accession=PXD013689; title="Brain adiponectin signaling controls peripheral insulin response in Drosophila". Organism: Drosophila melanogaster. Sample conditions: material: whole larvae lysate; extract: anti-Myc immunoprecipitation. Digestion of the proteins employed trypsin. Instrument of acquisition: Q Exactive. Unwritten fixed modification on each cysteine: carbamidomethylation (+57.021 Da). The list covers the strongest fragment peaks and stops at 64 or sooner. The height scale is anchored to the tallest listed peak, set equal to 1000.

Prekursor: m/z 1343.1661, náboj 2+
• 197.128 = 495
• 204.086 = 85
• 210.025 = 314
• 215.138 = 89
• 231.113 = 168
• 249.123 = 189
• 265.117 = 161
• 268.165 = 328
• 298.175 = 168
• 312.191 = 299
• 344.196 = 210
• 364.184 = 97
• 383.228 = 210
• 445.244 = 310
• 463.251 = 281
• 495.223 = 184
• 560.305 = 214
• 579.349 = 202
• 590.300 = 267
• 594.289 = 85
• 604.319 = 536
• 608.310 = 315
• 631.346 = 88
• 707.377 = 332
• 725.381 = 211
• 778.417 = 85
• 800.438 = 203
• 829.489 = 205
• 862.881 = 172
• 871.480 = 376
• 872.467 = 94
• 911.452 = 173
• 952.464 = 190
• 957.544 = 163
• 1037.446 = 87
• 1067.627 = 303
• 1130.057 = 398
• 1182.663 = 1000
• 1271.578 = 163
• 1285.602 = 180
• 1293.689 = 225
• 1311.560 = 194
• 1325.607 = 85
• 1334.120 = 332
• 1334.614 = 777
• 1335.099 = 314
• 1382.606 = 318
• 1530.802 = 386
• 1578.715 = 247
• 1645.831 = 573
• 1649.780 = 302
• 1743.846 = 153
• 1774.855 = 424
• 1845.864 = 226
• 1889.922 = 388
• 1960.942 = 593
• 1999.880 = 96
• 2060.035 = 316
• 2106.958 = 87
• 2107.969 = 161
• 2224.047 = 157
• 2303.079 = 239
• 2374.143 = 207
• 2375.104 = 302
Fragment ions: 197.128: y2-H2O; 215.138: y2; 231.113: b2-H2O; 249.123: b2; 265.117: internal TY; 268.165: internal PVA; 312.191: y3; 344.196: b3-H2O; 364.184: internal TYV; 383.228: y4; 445.244: b4-H2O; 463.251: b4; 579.349: y6; 604.319: internal PQGAHL; 608.310: b5-H2O; 707.377: b6-H2O; 725.381: b6; 778.417: b7-H2O; 829.489: y8; 911.452: b8; 957.544: y10; 1182.663: y12; 1293.689: y13-NH3; 1530.802: y15; 1645.831: y16; 1774.855: y17; 1889.922: y18; 1960.942: y19; 2060.035: y20; 2106.958: b19; 2107.969: b19 isotope; 2303.079: b21; 2374.143: b22
Top candidate: FTITYVADEN(+0.98)GYQPQGAHLPVAPVP
Match probability: 99%
Modifications: deamidation on N10; Theoretical neutral mass: 2684.3122 Da; Matched intensity: 58%; Measured neutral mass: 2684.318 Da; Stretches of unproven order: F1-T2, I3-T4, G11-Q13, P14-Q15, G16-A17, H18-L19, P20-V21, V24-P25